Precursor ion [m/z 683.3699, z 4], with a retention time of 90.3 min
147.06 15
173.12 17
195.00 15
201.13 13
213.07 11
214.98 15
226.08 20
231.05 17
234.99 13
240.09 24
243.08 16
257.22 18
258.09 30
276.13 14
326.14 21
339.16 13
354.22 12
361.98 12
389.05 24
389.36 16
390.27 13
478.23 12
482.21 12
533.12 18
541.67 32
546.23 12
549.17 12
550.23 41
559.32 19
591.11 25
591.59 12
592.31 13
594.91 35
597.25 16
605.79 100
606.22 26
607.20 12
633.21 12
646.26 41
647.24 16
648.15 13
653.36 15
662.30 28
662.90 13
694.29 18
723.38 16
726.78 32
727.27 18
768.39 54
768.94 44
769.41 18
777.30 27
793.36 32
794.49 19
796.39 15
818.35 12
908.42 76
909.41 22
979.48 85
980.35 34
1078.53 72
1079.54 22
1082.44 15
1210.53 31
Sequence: KQKPQITEEQLETVVADFSGLLEK (firm, 99%)
Modifications: none; Chemical formula: C121H200N30O41; Precursor mass error: +0.6 ppm; Cleavages seen: 17 of 23; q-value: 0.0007; Order not fixed by the main ion series: K1-Q2, K3-P4, Q5-I6, T7-E9, G20-L21
Peaks accounted for: {"605.79": "b10²⁺", "979.48": "y9", "908.42": "y8", "1078.53": "y10", "768.39": "b13-H2O²⁺", "646.26": "y6", "980.35": "y9 isotope", "541.67": "b9²⁺", "793.36": "y7", "726.78": "b12²⁺", "1210.53": "b10", "258.09": "y2-H2O", "662.30": "b11²⁺", "777.30": "b13²⁺", "240.09": "b2-NH3", "389.05": "y3", "909.41": "y8 isotope", "1079.54": "y10 isotope", "794.49": "y7 isotope", "559.32": "y5", "257.22": "b2", "723.38": "b6", "647.24": "y6 isotope", "1082.44": "b9", "147.06": "y1", "195.00": "y3²⁺", "796.39": "a7", "276.13": "y2", "482.21": "b4"}

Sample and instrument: Protease used: trypsin. Fragmentation method: HCD. Low-resolution MS/MS; allow 0.5 m/z on fragment masses.